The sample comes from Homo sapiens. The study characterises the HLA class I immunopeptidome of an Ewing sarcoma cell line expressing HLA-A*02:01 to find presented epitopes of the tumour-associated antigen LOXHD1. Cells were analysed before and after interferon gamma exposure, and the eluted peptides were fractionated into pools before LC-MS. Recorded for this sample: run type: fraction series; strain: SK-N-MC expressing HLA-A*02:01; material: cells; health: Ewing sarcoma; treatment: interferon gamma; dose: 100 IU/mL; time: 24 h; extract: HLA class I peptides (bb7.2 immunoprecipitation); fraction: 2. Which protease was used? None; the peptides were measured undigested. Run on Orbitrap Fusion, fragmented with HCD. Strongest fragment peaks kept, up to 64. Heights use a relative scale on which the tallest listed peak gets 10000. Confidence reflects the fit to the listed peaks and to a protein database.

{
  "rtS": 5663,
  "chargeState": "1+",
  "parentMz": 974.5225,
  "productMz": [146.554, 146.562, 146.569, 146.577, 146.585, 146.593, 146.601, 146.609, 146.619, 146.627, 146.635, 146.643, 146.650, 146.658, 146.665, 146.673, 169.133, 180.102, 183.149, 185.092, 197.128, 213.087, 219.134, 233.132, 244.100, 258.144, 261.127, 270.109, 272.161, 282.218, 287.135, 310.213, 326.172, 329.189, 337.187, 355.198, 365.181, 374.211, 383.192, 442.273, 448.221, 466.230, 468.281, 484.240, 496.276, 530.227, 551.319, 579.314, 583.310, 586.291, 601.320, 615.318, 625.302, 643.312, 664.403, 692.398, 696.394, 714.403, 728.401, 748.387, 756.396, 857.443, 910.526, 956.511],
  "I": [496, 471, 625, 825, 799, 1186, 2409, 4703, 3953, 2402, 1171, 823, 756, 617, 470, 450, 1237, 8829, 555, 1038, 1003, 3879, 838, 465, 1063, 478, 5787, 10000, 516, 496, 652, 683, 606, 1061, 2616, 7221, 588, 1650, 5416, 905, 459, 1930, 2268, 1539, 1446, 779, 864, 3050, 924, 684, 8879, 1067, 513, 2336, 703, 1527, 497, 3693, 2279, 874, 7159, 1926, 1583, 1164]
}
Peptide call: LM[+15.9949]LPDGITV
Certainty: 99%
Molecular formula: C43H75N9O14S
Mass error: -0.2 ppm
Share of listed intensity explained: 51%
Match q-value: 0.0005
Protein match: A-kinase anchor protein 1, mitochondrial (AKAP1, Q92667)
Position in protein: 702-710
Organism: Homo sapiens
Neutral mass: 973.515 Da
Residues whose order the peaks leave open: L1-M2, P4-D5
What each peak is:
internal PDG: 270.11
y6: 601.32
b7: 756.40
b2: 261.13
internal LPDG: 383.19
y7: 714.40
b6-64: 579.31
b6: 643.31
a7: 728.40
b8: 857.44
b3: 374.21
p-64: 910.53
internal PDGIT: 484.24
b7-64: 692.40
p-18: 956.51
a6: 615.32
b2-64: 197.13
y6-18: 583.31
y2: 219.13
b5: 586.29
b3-64: 310.21
internal LPD: 326.17
internal GIT: 272.16
b6-18: 625.30
y7-18: 696.39
a2: 233.13